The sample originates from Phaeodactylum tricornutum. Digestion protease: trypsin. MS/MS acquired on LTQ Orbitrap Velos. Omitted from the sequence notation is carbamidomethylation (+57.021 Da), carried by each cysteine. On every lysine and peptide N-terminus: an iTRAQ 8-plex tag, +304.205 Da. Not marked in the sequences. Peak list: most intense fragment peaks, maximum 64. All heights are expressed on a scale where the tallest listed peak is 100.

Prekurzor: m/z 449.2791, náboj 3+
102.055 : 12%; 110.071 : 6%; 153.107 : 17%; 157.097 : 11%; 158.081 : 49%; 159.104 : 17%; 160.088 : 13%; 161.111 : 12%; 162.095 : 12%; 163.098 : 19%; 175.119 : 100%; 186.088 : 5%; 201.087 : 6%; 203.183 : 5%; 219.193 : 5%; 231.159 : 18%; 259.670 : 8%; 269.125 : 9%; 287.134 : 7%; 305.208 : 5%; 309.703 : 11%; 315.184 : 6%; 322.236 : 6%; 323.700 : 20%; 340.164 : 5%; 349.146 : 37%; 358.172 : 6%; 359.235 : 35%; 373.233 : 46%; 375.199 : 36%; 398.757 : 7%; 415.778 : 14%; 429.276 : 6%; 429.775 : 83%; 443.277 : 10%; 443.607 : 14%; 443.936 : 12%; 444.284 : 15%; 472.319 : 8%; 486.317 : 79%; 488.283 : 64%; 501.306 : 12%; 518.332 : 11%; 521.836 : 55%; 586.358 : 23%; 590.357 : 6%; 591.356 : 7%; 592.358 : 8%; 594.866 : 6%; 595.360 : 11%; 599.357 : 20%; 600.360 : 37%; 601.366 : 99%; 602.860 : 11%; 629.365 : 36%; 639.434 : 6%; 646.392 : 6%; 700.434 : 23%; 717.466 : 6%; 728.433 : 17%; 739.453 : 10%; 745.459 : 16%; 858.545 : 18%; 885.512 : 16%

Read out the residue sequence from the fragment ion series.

With m/z 449.2791 and charge 3+, the precursor has a neutral mass of 1344.815 Da.

The y series is read from the C-terminus and starts from water plus a proton (19.018):
y1 175.119: +156.101 = R
y3 375.199: +200.080 = a gap (could be A + E, in either order)
y4 488.283: +113.084 = L/I
y5 601.366: +113.083 = L/I
y6 700.434: +99.068 = V
y8 885.512: +185.078 = a gap (could be A + N, or G + Q, in either order)
Mass difference, last y ion to MH+: 460.31 = R with the terminal +304.21

b series, read from the N-terminus, starting from a proton (1.007):
b2 518.332: +517.325 = a gap (could be G + R, or N + V, after taking off the terminal +304.21, in either order)
b3 646.392: +128.060 = Q
b4 745.459: +99.067 = V
b5 858.545: +113.086 = L/I

Across the two ladders, b 518.332 to the complement of y 885.512: 57.01 = G

From these steps alone: RGQVLL[gap 200.080]R. Mass does not tell L from I, so L stands for either.

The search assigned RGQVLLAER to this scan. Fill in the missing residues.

Gap 200.080 -> AE (200.080)
The peptide's calculated mass is 1344.814 Da.

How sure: 0.99
Assigned peaks:
| m/z | ion |
|---|---|
| 175.119 | y1 |
| 375.199 | y3 |
| 488.283 | y4 |
| 601.366 | y5 |
| 700.434 | y6 |
| 885.512 | y8 |
| 231.159 | b1^2 |
| 518.332 | b2 |
| 259.670 | b2^2 |
| 646.392 | b3 |
| 323.700 | b3^2 |
| 745.459 | b4 |
| 373.233 | b4^2 |
| 858.545 | b5 |
| 429.775 | b5^2 |
| 486.317 | b6^2 |
| 521.836 | b7^2 |
| 586.358 | b8^2 |
| 287.134 | y2-NH3 |
| 358.172 | y3-NH3 |
| 501.306 | b2-NH3 |
| 629.365 | b3-NH3 |
| 315.184 | b3-NH3^2 |
| 728.433 | b4-NH3 |
| 717.466 | a4 |
| 443.277 | precursor-H2O^3 |
| 443.607 | precursor-NH3^3 |
| 186.088 | GQ internal |
| 201.087 | AE internal |
| 102.055 | imm E |